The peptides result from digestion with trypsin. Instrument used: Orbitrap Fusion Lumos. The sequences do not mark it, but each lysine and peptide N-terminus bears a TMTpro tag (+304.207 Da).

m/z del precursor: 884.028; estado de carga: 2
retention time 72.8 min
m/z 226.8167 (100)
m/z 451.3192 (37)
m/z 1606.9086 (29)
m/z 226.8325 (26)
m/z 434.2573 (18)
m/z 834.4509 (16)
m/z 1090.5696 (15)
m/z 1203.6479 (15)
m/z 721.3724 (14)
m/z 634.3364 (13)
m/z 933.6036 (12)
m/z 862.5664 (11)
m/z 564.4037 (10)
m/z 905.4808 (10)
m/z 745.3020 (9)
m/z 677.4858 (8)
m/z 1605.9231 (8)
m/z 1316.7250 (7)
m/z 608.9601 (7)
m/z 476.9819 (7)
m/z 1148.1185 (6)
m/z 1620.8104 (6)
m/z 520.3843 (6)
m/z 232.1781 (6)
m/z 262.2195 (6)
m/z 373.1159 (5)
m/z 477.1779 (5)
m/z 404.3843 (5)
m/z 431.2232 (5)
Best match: EAESIAGQLIK (0.80); EAESIAGQLLK (0.15)
Observed mass: 1766.041 Da
Matched peaks for the first candidate: {"y1": 451.3192, "b1": 434.2573, "b5": 834.4509, "b8": 1090.5696, "b9": 1203.6479, "b4": 721.3724, "b3": 634.3364, "y6": 933.6036, "y5": 862.5664, "y2": 564.4037, "b6": 905.4808, "y3": 677.4858, "b10": 1316.7250}